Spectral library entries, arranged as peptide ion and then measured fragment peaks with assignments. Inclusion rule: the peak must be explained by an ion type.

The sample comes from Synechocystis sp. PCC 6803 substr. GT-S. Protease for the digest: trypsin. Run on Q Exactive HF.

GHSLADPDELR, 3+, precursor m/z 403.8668
MZ: 84.04 | height: 4 | ann: immonium E-H2O
MZ: 86.10 | height: 32 | ann: immonium L/I
MZ: 88.04 | height: 35 | ann: immonium D
MZ: 102.06 | height: 4 | ann: immonium E
MZ: 110.07 | height: 11 | ann: immonium H
MZ: 157.13 | height: 6 | ann: internal LA-CO
MZ: 158.09 | height: 4 | ann: y1-NH3
MZ: 167.09 | height: 8 | ann: a2
MZ: 175.12 | height: 26 | ann: y1
MZ: 185.09 | height: 8 | ann: internal DP-CO
MZ: 185.13 | height: 4 | ann: internal LA
MZ: 187.07 | height: 5 | ann: internal AD
MZ: 195.09 | height: 46 | ann: b2
MZ: 213.09 | height: 22 | ann: internal DP
MZ: 264.11 | height: 11 | ann: b3-H2O
MZ: 282.12 | height: 27 | ann: b3
MZ: 288.20 | height: 35 | ann: y2
MZ: 306.16 | height: 11 | ann: y5-H2O²⁺
MZ: 315.17 | height: 100 | ann: y5²⁺
MZ: 342.13 | height: 4 | ann: internal PDE
MZ: 367.21 | height: 4 | ann: a4
MZ: 372.68 | height: 4 | ann: y6²⁺
MZ: 377.19 | height: 16 | ann: b4-H2O
MZ: 395.20 | height: 17 | ann: b4
MZ: 399.23 | height: 9 | ann: y3-H2O
MZ: 417.25 | height: 46 | ann: y3
MZ: 448.23 | height: 10 | ann: b5-H2O
MZ: 456.23 | height: 11 | ann: y8-NH3²⁺
MZ: 466.24 | height: 32 | ann: b5
MZ: 514.26 | height: 6 | ann: y4-H2O
MZ: 532.27 | height: 70 | ann: y4
MZ: 563.26 | height: 10 | ann: b6-H2O
MZ: 581.27 | height: 40 | ann: b6
MZ: 611.32 | height: 8 | ann: y5-H2O
MZ: 629.32 | height: 63 | ann: y5
Chance of being right: 0.99